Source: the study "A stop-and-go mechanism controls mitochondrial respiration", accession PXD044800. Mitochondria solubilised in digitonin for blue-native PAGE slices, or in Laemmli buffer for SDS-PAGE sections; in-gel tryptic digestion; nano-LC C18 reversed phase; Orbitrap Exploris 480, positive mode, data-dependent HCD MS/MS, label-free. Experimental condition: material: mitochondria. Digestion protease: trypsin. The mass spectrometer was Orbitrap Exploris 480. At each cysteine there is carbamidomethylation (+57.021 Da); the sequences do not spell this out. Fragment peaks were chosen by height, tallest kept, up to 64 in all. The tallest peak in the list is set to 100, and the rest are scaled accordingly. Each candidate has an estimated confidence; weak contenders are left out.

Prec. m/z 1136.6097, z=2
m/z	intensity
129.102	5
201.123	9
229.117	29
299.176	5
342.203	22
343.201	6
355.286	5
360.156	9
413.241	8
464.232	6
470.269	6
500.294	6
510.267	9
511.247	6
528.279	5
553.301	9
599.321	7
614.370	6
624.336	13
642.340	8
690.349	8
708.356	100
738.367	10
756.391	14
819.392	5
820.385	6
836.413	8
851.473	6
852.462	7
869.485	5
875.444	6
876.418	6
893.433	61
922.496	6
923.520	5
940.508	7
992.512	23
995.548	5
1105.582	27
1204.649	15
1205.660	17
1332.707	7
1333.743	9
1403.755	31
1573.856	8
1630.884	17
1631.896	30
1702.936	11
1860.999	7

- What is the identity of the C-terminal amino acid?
  The residue is lysine (K).

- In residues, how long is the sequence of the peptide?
  It has 23 residues.

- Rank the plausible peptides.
  DLLAGTAGGIAQVLVGQPFDTTK
How sure: 0.99
Alternatives: none close

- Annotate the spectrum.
  464.232 [y4], 708.356 [y6], 836.413 [y7], 893.433 [y8], 992.512 [y9], 1105.582 [y10], 1204.649 [y11], 1332.707 [y12], 1403.755 [y13], 1573.856 [y15], 1630.884 [y16], 851.473 [y17++], 229.117 [b2], 342.203 [b3], 413.241 [b4], 470.269 [b5], 642.340 [b7], 756.391 [b9], 869.485 [b10], 940.508 [b11], 129.102 [y1-H2O], 690.349 [y6-H2O], 819.392 [y7-NH3], 876.418 [y8-NH3], 553.301 [b6-H2O], 624.336 [b7-H2O], 738.367 [b9-H2O], 922.496 [b11-H2O], 201.123 [a2], 360.156 [int PFD], 1205.660 [y11 M+1], 1631.896 [y16 M+1]